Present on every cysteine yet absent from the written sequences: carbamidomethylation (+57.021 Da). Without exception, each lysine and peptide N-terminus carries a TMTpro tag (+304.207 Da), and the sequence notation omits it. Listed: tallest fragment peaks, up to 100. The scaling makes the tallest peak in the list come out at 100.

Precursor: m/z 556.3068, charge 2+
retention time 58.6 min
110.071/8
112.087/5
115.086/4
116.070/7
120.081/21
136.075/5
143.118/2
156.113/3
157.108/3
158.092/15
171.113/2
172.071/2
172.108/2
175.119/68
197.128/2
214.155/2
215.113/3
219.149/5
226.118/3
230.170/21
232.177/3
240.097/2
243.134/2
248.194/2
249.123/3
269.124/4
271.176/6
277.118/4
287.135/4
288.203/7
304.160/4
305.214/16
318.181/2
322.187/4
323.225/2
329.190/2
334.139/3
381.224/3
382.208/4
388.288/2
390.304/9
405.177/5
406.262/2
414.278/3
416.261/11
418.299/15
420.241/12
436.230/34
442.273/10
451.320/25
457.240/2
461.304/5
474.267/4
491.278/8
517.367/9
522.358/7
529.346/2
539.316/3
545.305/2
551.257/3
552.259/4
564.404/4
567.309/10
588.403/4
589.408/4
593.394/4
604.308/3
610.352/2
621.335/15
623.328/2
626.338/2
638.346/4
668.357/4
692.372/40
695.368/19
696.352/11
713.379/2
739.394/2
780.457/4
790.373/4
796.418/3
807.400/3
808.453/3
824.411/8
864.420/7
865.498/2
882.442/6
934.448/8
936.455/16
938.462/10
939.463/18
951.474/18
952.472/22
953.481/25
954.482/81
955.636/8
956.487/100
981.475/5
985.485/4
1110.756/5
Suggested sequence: GEFGLER, 0.90
PTMs: only the fixed ones; Theoretical neutral mass: 1110.5994 Da; Mass error: -0.3 ppm; From protein: Thymidylate kinase (Dtymk, P97930); Precursor neutral mass: 1110.599 Da; Residues whose order the peaks leave open: G1-E2
Identified fragments: y1 = 175.119, y2 = 304.160, y4 = 474.267, y5 = 621.335, b2 = 491.278, b3 = 638.346, b4 = 695.368, b5 = 808.453, y1-H2O = 157.108, y1-NH3 = 158.092, y2-NH3 = 287.135, y4-NH3 = 457.240, y5-NH3 = 604.308, a3 = 610.352, a5 = 780.457, Imm-R-NH3 = 112.087, Imm-F = 120.081, cleaved tag = 305.214

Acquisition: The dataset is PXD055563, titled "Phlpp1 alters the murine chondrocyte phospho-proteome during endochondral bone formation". The sample derives from Mus musculus. Recorded for this sample: material: chondrocytes; extract: total protein (unenriched); fraction: 07. Protein cleavage by trypsin. Tandem mass spectra were obtained on Orbitrap Fusion Lumos.